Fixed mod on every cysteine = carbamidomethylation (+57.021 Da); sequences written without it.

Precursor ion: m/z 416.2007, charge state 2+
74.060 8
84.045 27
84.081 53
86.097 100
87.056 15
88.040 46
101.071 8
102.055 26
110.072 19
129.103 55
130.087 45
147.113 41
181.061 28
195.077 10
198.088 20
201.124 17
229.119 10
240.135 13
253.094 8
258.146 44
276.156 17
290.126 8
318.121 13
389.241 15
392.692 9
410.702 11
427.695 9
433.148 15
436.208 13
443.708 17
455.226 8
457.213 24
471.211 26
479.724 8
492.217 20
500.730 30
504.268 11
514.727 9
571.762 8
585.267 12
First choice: SIGAIY(ph)K (0.60); or S(ph)IGAIYK (0.40)
Too few site-determining ions to place the modification firmly.
Precursor neutral mass: 830.387 Da
Fragment ions for the leading candidate: 147.113 (y1), 201.124 (b2), 258.146 (b3), 129.103 (y1-H2O), 130.087 (y1-NH3), 240.135 (b3-H2O), 84.081 (immonium K-NH3), 86.097 (immonium L/I)

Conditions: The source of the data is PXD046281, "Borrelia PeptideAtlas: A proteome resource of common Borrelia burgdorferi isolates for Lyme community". Origin (species): Borreliella burgdorferi. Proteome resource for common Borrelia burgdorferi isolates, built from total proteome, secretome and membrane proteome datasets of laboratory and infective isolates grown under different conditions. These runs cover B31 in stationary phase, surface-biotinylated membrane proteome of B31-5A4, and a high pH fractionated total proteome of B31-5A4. Sample conditions: run type: fraction series; strain: B31-5A4; extract: total proteome, high pH reversed-phase fractionation; fraction: fraction 10.